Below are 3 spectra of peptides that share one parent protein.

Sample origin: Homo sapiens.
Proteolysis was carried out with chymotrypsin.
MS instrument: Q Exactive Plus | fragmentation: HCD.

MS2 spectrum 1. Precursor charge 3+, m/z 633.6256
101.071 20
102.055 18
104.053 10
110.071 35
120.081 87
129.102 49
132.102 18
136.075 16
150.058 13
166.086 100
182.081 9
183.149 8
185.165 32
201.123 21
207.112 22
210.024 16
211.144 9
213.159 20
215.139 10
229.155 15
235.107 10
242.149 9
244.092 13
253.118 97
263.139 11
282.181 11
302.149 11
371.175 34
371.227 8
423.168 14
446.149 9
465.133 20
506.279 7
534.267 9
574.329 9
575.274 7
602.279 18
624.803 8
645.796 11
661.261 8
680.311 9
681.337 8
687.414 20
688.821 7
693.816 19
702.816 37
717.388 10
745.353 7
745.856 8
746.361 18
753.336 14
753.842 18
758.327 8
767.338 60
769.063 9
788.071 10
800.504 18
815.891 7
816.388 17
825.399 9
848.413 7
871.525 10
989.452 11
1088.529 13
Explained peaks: 166.086 (y_1 +F), 253.118 (y_2 +S), 213.159 (b_2 +VL), 989.452 (b_9), 1088.529 (b_10 +V), 602.279 (b_11²⁺ +D), 645.796 (b_12²⁺ +S), 702.816 (b_13²⁺ +N), 767.338 (b_14²⁺ +E), 235.107 (y_2-H2O), 758.327 (b_14-H2O²⁺), 185.165 (a_2), 201.123 (internal-IS), 242.149 (internal-LQ), 244.092 (internal-QD), 446.149 (internal-DSNE), 101.071 (immonium Q), 102.055 (immonium E), 104.053 (immonium M), 110.071 (immonium H), 120.081 (immonium F)
Leading candidate: VLQDGAHHMVDSNEISF
Match probability: 0.99

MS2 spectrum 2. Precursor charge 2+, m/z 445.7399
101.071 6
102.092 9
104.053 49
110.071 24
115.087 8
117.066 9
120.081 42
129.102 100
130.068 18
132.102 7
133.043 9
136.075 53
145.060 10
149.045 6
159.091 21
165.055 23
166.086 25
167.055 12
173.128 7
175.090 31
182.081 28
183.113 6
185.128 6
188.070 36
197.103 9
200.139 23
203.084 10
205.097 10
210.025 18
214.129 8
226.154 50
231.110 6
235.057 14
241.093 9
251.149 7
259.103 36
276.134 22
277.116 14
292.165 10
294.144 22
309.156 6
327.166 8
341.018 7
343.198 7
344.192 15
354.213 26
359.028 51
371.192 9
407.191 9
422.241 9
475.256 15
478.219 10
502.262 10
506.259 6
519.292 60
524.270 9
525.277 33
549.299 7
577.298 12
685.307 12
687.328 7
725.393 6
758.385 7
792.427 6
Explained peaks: 166.086 (y_1 +F), 294.144 (y_2 +Q), 422.241 (y_3 +K), 519.292 (y_4 +P), 145.060 (b_2 +GS), 259.103 (b_3 +N), 725.393 (b_7), 276.134 (y_2-H2O), 277.116 (y_2-NH3), 502.262 (y_4-NH3), 241.093 (b_3-H2O), 117.066 (a_2), 231.110 (a_3), 354.213 (internal-PKQ), 101.071 (immonium Q), 120.081 (immonium F)
Leading candidate: GSNIPKQF
Match probability: 0.99

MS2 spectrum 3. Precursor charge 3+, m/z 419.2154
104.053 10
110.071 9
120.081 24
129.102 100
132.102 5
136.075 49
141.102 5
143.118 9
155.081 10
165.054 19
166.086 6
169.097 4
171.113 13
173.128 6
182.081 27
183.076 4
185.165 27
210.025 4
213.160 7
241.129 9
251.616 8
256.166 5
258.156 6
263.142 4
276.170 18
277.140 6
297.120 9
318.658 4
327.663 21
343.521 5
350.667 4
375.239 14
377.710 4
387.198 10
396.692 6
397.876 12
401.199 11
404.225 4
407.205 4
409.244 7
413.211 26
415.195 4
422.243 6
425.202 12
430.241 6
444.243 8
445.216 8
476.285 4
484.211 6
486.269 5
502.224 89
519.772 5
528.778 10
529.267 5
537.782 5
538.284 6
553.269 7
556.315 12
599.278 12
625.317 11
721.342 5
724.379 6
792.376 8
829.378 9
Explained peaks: 182.081 (y_1 +Y), 409.244 (y_3 +KV), 556.315 (y_4 +F), 377.710 (y_6²⁺ +PT), 258.156 (b_2 +TR), 387.198 (b_3 +E), 502.224 (b_4 +D), 251.616 (b_4²⁺), 599.278 (b_5 +P), 350.667 (b_6²⁺ +T), 537.782 (b_9²⁺ +FKV), 241.129 (b_2-NH3), 484.211 (b_4-H2O), 829.378 (b_7-H2O), 415.195 (b_7-H2O²⁺), 528.778 (b_9-H2O²⁺), 529.267 (b_9-NH3²⁺), 413.211 (p-H2O³⁺), 276.170 (internal-FK), 375.239 (internal-FKV), 476.285 (internal-TFKV), 120.081 (immonium F), 136.075 (immonium Y), 538.284 (b_9²⁺ M+1)
Leading candidate: TREDPTFKVY
Match probability: 0.99

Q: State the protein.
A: Elongation factor G, mitochondrial (GFM1, Q96RP9).

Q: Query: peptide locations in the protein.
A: TREDPTFKVY (474-483), GSNIPKQF (575-582), VLQDGAHHMVDSNEISF (610-626).

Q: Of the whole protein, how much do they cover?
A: Covered: 35 of 751 residues = 5%.